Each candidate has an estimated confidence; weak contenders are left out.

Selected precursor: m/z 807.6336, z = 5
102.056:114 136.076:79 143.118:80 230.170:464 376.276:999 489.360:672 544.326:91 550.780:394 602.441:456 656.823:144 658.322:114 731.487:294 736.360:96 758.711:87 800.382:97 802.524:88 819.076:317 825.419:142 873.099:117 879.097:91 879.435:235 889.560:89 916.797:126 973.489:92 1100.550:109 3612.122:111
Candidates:
#1 [TMT6plex]-QREEQAEPDGTEEADK[TMT6plex]ISYLLGLNSAELLK[TMT6plex] [90%]
Modified residues: a TMT 6/10/11-plex tag on the N-terminus, a TMT 6/10/11-plex tag on K16 and a TMT 6/10/11-plex tag on K30 | Mass error: -3.7 ppm | Backbone bonds with an ion: 12 of 29 | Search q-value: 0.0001 | Taxon: Danio rerio
Peak assignments:
| m/z | ion |
|---|---|
| 376.28 | y1+ |
| 489.36 | y2+ |
| 602.44 | y3+ |
| 731.49 | y4+ |
| 802.52 | y5+ |
| 889.56 | y6+ |
| 1100.55 | b7+ |
| 550.78 | b7++ |
| 656.82 | b9++ |
| 800.38 | b12++ |
| 879.10 | b19+++ |
| 916.80 | b20+++ |
| 973.49 | b22+++ |
| 544.33 | ADK[TMT6plex] internal |
| 102.06 | imm E |
| 136.08 | imm Y |
| 230.17 | cleaved tag |
| 879.44 | b19+++ 13C |

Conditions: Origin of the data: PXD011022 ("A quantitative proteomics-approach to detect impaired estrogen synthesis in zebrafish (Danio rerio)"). Sample from Danio rerio. Recorded for this sample: material: liver; time: 21 days exposure. The proteins had been digested by trypsin. Acquisition was done on Q Exactive.